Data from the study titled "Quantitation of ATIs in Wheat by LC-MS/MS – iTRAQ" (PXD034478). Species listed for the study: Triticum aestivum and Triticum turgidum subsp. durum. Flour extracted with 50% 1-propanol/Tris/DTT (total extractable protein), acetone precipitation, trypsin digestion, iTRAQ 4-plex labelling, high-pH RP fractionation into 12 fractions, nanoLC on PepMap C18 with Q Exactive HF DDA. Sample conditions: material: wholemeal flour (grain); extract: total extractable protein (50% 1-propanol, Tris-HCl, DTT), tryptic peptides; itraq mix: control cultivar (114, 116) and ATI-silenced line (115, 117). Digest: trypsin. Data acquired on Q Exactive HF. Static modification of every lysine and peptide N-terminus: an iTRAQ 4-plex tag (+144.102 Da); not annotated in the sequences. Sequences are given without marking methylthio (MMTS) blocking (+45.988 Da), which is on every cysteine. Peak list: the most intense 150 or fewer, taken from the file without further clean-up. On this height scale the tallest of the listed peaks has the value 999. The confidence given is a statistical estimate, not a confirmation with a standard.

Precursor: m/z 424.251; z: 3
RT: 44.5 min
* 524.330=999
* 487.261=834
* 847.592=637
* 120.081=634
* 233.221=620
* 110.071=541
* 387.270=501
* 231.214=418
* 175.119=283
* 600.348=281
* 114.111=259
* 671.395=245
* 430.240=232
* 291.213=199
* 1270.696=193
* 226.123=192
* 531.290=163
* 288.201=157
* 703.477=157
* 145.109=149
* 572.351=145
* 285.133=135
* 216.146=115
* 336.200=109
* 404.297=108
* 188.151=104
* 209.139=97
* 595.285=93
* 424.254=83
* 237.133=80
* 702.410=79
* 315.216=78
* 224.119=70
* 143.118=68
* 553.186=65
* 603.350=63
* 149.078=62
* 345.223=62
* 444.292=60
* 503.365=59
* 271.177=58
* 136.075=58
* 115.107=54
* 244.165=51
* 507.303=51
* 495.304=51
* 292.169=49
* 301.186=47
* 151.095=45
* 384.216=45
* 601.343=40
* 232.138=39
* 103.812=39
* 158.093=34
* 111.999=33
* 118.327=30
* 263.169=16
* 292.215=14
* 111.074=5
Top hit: AVDGIFHVLR, 99%
Mods: only the fixed ones | Formula: C56[13C]3H95N16[15N]O14 | Calculated mass: 1269.7315 Da | Cleavages seen: 9 of 9 | Observed mass: 1269.731 Da | Stretches of unproven order: none
Annotated peaks:
mz,ion
524.330,y4
487.261,b4
120.081,Imm-F
110.071,Imm-H
387.270,y3
175.119,y1
600.348,b5
114.111,tag reporter
671.395,y5
430.240,b3
288.201,y2
145.109,cleaved tag
572.351,a5
285.133,int. FH
216.146,b1
336.200,y5²⁺
188.151,a1
209.139,int. HV-CO
237.133,int. HV
315.216,b2
271.177,y2-NH3
115.107,tag reporter
507.303,y4-NH3
158.093,y1-NH3
111.074,Imm-H M+1